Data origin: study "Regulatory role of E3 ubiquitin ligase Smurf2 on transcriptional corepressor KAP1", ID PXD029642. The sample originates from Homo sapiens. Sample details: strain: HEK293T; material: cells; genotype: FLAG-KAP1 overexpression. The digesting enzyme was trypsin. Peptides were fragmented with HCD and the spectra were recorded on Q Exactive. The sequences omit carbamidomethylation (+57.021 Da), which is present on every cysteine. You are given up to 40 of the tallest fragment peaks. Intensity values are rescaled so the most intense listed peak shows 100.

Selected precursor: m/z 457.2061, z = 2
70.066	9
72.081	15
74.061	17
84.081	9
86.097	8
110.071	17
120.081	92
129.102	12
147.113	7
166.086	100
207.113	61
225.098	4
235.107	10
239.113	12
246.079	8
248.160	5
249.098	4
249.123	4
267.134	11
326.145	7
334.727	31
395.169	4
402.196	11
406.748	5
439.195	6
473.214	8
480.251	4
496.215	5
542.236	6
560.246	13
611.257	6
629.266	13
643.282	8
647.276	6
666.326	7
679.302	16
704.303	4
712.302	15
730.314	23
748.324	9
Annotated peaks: 166.086 -> y1 +F, 267.134 -> y2 +T, 679.302 -> y6, 235.107 -> b2 +SF, 473.214 -> b4 +TH, 560.246 -> b5 +S, 647.276 -> b6 +S, 748.324 -> b7 +T, 249.123 -> y2-H2O, 542.236 -> b5-H2O, 629.266 -> b6-H2O, 730.314 -> b7-H2O, 207.113 -> a2, 225.098 -> internal-HS, 239.113 -> internal-TH, 326.145 -> internal-THS, 74.061 -> T immonium, 110.071 -> H immonium, 120.081 -> F immonium
Suggested sequence: SFTHSSTF
Match probability: 98%
Formula: C41H56N10O14
Mass error: -0.1 ppm
Bond coverage: 5 of 7
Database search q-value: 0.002
Precursor neutral mass: 912.398 Da
Order not shown by the fragments: S1-F2, T3-H4